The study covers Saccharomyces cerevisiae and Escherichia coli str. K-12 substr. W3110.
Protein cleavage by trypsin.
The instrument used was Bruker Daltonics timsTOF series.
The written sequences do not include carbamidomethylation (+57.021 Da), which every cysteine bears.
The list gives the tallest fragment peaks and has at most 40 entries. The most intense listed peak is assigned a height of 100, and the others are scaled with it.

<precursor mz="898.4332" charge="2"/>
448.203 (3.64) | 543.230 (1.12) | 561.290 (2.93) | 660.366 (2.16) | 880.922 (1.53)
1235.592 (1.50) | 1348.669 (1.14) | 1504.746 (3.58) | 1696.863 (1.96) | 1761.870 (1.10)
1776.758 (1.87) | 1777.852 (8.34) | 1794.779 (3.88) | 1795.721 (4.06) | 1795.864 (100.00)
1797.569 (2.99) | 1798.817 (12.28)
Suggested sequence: YQGGHNAGHTLVIN(deam)GEK
Posterior probability: 85%
Elemental formula: C77H118N24O26
Calculated monoisotopic mass: 1794.8649 Da
Share of listed intensity explained: 74%
Source protein: Adenylosuccinate synthetase (purA, P0A7D6)
Species: Escherichia coli
Measured neutral mass: 1794.852 Da
Residues whose order the peaks leave open: Y1-Q2, G3-H5, N6-V12, N14-K17
Fragment ions:
448.203 (3.64) y(4)+ | 543.230 (1.12) b(5)+ | 561.290 (2.93) y(5)+ | 660.366 (2.16) unassigned | 880.922 (1.53) unassigned
1235.592 (1.50) b(12)+ | 1348.669 (1.14) b(13)+ | 1504.746 (3.58) y(15)+ | 1696.863 (1.96) unassigned | 1761.870 (1.10) unassigned
1776.758 (1.87) unassigned | 1777.852 (8.34) unassigned | 1794.779 (3.88) unassigned | 1795.721 (4.06) unassigned | 1795.864 (100.00) p+
1797.569 (2.99) unassigned | 1798.817 (12.28) unassigned